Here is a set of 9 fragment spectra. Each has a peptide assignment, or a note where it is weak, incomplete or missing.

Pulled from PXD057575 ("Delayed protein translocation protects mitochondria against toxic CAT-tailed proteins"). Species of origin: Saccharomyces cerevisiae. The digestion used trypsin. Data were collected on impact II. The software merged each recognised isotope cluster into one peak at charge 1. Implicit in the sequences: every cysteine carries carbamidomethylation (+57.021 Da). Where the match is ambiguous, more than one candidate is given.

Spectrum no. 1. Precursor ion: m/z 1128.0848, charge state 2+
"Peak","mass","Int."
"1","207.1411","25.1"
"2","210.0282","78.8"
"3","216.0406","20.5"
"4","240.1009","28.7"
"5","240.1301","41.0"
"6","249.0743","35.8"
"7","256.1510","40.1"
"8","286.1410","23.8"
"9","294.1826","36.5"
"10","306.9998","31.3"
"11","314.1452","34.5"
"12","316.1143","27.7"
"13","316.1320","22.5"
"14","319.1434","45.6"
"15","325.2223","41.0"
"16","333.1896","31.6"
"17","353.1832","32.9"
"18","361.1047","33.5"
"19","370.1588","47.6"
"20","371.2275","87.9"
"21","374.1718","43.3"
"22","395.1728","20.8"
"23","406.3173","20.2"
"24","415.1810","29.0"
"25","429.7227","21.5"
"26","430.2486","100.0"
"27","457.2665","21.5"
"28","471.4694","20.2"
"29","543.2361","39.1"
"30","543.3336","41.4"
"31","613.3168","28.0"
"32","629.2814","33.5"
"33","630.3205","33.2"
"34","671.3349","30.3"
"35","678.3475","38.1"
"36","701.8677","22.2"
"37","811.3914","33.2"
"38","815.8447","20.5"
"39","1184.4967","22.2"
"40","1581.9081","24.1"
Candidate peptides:
  GLSLEEIQELWEEGVLPWK | 60%
Measured neutral mass: 2254.155 Da
Peak identities:
* 333.19 = y2+
* 430.25 = y3+
* 543.33 = y4+
* 371.23 = b4+
* 240.13 = b3-H2O+
* 286.14 = internal-EGV
* 316.11 = internal-EEG
* 415.18 = internal-EEGV

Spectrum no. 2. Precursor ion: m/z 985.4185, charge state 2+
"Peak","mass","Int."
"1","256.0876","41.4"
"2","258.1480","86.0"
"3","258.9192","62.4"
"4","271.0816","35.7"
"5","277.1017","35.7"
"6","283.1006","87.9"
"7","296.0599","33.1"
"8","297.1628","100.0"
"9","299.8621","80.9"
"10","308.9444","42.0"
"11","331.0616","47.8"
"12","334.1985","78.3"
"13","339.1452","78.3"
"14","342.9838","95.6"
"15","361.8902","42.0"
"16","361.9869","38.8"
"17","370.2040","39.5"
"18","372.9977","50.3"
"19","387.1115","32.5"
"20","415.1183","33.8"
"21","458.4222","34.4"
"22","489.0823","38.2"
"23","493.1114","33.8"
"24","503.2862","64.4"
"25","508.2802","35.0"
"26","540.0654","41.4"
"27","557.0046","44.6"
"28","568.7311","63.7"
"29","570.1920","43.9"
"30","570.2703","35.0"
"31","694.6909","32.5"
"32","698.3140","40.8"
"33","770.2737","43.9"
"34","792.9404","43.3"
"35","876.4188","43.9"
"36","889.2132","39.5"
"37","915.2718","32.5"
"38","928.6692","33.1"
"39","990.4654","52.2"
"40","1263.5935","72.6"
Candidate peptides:
  NDDSSSTTATNSGNDVASAR | 60%
Measured neutral mass: 1968.822 Da
Peak identities:
* 503.29 = y5+
* 876.42 = y9+
* 990.47 = y10+
* 1263.59 = y13+

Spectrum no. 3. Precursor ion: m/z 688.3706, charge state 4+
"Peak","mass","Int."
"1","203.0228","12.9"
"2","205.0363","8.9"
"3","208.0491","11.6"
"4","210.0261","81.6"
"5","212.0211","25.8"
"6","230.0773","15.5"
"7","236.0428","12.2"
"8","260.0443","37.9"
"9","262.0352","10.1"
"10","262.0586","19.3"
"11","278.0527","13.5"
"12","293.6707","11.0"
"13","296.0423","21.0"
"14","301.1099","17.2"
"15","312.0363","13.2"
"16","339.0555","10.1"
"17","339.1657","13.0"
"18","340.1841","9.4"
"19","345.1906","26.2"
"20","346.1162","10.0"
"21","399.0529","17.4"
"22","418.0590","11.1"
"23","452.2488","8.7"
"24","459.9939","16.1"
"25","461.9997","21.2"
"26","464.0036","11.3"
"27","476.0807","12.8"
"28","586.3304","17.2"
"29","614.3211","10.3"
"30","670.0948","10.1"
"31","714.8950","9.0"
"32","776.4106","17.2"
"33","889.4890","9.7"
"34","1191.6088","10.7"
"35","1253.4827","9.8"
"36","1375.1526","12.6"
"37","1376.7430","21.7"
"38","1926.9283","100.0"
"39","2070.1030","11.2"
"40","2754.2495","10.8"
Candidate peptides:
  NDAITVPEIAALNPDTLLISPGPGHPK | 90%
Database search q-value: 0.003
Protein: Multifunctional tryptophan biosynthesis protein (TRP3, P00937)
Taxon: Saccharomyces cerevisiae
Measured neutral mass: 2749.453 Da
Peak identities:
* 345.19 = y7++
* 776.41 = y8+
* 889.49 = y9+
* 714.90 = y14++
* 230.08 = b2+
* 301.11 = b3+
* 614.32 = b6+

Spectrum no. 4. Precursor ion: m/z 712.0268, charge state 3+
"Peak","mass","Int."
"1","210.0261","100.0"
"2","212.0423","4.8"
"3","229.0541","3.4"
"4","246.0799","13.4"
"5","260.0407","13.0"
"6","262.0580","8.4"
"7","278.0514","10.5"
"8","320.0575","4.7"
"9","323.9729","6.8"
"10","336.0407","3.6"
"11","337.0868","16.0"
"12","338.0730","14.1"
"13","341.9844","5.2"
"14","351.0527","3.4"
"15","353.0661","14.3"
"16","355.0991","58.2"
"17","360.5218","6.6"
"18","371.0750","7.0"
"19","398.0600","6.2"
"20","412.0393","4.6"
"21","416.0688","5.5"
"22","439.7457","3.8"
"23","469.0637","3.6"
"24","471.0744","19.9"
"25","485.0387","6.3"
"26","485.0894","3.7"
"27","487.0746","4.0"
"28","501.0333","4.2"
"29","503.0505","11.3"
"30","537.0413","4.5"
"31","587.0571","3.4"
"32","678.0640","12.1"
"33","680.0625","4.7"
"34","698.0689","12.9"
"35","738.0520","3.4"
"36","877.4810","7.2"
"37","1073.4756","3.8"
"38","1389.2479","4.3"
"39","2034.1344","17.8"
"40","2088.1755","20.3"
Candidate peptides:
  GSSKPLDTDGDALPTYLLDR | 60%
Measured neutral mass: 2133.059 Da
Peak identities:
* 877.48 = y7+
* 1073.48 = b11+

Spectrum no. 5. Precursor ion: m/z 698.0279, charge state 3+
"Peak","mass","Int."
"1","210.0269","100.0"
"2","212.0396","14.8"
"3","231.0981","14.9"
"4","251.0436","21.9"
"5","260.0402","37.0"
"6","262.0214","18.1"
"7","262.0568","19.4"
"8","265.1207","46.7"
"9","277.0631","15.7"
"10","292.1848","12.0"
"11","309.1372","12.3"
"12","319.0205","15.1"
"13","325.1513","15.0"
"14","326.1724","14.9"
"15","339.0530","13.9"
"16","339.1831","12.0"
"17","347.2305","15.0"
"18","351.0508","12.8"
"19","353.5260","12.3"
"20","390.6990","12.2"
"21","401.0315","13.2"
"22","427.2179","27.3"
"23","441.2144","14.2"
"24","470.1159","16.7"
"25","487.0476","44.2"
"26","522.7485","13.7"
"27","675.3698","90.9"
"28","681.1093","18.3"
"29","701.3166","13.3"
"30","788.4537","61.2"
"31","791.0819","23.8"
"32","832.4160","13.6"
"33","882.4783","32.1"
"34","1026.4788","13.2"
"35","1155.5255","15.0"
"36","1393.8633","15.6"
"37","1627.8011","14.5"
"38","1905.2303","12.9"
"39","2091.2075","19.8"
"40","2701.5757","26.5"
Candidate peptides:
  EYPDLTLETELIDNSVLK | 60%
Measured neutral mass: 2091.062 Da
Peak identities:
* 675.37 = y6+
* 788.45 = y7+
* 832.42 = b7+
* 701.32 = b6-H2O+
* 265.12 = a2+
* 326.17 = internal-PDL
* 427.22 = internal-PDLT

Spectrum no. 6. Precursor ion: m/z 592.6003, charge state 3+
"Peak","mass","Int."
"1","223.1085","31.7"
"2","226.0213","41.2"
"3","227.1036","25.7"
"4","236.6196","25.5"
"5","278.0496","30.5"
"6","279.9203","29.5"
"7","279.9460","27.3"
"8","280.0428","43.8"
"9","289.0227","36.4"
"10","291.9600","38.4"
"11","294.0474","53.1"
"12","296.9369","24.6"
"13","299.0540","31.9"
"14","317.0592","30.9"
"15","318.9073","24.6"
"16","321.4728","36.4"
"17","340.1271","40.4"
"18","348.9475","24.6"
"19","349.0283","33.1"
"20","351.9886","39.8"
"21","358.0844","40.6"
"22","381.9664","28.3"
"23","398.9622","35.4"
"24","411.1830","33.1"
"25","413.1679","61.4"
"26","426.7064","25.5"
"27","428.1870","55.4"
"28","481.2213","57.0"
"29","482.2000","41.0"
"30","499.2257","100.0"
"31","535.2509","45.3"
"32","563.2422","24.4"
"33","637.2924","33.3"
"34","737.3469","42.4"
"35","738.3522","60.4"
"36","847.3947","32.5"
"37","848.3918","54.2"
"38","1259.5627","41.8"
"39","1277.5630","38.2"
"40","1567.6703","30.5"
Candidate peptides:
  QNNAAPEGEQTTCVEK | 90%
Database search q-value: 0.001
Protein: ATP-dependent RNA helicase HAS1 (HAS1, Q03532)
Taxon: Saccharomyces cerevisiae
Measured neutral mass: 1774.779 Da
Peak identities:
* 535.25 = y4+
* 737.35 = y6+
* 1277.56 = y11+
* 428.19 = b4+
* 499.23 = b5+
* 847.39 = y7-H2O+
* 1259.56 = y11-H2O+
* 340.13 = b3-NH3+
* 482.20 = b5-NH3+
* 413.17 = internal-PEGE

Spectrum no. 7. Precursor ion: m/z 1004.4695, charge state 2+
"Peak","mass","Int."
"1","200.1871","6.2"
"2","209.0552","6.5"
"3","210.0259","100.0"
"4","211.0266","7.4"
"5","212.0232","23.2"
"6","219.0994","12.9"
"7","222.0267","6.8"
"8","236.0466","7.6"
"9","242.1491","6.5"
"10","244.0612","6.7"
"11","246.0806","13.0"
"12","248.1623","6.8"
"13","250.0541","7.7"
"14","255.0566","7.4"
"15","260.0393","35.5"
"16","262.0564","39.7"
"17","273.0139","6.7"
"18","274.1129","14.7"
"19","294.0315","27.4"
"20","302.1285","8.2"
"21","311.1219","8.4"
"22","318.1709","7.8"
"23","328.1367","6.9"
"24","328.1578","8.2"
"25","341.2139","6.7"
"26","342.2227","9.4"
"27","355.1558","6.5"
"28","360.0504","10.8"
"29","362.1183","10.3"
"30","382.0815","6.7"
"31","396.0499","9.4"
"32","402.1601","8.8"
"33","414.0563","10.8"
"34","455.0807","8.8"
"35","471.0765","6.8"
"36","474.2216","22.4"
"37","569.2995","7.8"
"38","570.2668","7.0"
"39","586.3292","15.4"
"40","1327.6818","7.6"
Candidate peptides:
  DGTVCQLDAEGQLMEITK | 60%
Measured neutral mass: 2006.924 Da
Peak identities:
* 248.16 = y2+
* 355.16 = b4-H2O+

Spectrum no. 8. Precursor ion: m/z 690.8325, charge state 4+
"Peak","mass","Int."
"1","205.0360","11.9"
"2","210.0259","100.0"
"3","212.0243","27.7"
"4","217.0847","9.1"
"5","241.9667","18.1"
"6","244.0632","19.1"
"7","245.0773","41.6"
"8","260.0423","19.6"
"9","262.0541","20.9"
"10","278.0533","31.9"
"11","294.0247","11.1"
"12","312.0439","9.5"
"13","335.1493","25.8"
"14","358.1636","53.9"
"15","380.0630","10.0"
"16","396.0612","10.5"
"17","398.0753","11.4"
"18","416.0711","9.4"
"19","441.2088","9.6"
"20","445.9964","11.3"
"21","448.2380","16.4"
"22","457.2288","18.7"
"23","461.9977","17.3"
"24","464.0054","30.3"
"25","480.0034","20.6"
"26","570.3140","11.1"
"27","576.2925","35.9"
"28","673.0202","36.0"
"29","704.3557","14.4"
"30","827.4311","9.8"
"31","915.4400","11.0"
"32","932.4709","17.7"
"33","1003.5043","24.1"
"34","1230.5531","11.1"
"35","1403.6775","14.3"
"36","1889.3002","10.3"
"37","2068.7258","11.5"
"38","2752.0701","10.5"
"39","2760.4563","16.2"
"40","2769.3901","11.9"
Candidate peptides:
  DEIVLSGNSVEDVSQNAADLQQICR | 99%
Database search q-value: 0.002
Measured neutral mass: 2759.301 Da
Peak identities:
* 335.15 = y2+
* 448.24 = y3+
* 576.29 = y4+
* 704.36 = y5+
* 932.47 = y7+
* 1003.50 = y8+
* 1403.68 = y12+
* 245.08 = b2+
* 358.16 = b3+
* 457.23 = b4+
* 570.31 = b5+
* 915.44 = b9+
* 217.08 = a2+

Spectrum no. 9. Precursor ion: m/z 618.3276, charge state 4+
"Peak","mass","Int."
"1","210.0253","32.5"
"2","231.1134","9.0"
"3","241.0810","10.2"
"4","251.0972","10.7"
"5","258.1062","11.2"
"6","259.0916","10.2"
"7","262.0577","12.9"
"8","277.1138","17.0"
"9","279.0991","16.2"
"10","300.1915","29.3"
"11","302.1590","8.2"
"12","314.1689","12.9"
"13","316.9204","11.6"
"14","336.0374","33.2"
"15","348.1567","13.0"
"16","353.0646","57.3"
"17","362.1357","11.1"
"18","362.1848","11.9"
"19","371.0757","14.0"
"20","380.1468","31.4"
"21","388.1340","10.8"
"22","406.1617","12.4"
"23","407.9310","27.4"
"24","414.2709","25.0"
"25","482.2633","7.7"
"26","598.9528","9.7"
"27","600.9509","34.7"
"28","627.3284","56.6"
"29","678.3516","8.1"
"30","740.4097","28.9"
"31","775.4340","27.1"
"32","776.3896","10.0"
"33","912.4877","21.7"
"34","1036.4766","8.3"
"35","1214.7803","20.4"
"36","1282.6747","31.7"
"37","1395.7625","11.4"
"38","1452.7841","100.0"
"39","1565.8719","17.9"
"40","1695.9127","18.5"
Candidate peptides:
  SVLAEFEELGIEQIHPYTPGLK | 90%
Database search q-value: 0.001
Protein: 1,3-beta-glucan synthase component GSC2 (GSC2, P40989)
Taxon: Saccharomyces cerevisiae
Measured neutral mass: 2469.281 Da
Peak identities:
* 414.27 = y4+
* 775.43 = y7+
* 912.49 = y8+
* 1282.67 = y11+
* 1395.76 = y12+
* 1452.78 = y13+
* 1565.87 = y14+
* 300.19 = b3+
* 776.39 = b7+
* 482.26 = b5-H2O+
* 314.17 = internal-LAE
* 348.16 = internal-AEF
* 406.16 = internal-EFE